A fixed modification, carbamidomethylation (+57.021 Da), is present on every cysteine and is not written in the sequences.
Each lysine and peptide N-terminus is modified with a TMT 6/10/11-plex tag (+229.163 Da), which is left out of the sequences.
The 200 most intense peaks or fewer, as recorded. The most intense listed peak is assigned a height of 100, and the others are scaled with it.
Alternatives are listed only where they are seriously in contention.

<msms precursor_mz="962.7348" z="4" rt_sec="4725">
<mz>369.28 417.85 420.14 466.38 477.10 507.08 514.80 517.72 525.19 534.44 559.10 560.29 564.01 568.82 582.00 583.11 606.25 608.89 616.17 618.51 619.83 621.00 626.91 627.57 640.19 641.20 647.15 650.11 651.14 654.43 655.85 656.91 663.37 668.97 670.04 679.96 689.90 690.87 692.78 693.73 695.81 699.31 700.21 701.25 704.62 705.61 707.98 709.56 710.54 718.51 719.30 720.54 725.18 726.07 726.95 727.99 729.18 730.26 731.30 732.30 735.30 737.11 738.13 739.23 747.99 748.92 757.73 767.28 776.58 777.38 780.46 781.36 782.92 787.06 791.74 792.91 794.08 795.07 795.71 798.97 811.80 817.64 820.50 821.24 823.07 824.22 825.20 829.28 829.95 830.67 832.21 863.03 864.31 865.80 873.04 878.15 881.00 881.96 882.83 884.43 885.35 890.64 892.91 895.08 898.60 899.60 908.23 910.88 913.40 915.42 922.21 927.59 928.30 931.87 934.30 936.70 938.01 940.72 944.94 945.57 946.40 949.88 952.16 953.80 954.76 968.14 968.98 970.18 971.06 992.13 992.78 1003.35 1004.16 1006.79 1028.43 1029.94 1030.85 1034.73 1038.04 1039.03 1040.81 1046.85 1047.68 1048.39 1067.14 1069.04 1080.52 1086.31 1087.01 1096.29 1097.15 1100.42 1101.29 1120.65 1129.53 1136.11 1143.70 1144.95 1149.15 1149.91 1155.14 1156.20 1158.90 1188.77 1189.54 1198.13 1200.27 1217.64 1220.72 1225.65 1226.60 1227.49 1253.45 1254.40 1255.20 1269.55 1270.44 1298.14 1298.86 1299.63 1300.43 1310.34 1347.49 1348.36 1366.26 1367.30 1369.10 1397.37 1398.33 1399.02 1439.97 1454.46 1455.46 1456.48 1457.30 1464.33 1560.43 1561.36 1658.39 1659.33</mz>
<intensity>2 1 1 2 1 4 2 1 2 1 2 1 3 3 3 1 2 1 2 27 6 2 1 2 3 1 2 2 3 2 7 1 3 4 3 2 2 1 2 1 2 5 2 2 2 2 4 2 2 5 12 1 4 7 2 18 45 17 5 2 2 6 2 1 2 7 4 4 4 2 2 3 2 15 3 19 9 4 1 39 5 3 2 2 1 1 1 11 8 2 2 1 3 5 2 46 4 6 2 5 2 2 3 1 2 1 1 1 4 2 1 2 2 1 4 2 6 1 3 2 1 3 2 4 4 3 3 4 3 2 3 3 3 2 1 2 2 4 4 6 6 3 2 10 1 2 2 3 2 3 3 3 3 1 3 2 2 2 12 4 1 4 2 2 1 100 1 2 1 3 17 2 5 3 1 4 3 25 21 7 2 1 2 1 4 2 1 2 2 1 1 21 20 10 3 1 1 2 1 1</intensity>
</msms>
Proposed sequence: ELSGLPSGPSVGSGPPPPPPGPPPPPISTSSGSDDSASR
Est. probability: 0.99
Close rivals: nothing close
Mods: only the fixed ones | Formula: C164[13C]4H264N43[15N]O59 | Mass error: -0.4 ppm | Intensity explained: 26% | Backbone bonds with an ion: 13 of 38 | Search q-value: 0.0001 | Organism: Mus musculus | Measured neutral mass: 3846.910 Da | Residues whose order the peaks leave open: E1-S3, P6-S7, G8-V11, G12-G14, P16-G21, P23-I27, S28-T29, S30-G32, D34-R39
Identified fragments: b3 559.10 | b4 616.17 | y6 650.11 | b14^2+ 727.99 | b5 729.18 | b5 M+1 730.26 | y7 737.11 | y7 M+1 738.13 | y17^2+ 829.28 | y18^2+ 878.15 | b7 913.40 | y10 968.14 | y24^2+ 1149.15 | y12 1156.20 | b11 1253.45 | b11 M+1 1254.40 | y28^2+ 1298.14 | b14 1454.46 | b14 M+1 1455.46

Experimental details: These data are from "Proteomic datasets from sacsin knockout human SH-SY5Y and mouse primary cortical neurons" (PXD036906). The analysed material came from Mus musculus. The digest was prepared with trypsin. The data were collected using CID fragmentation. Fragments were measured at unit resolution, so match them within 0.5 m/z.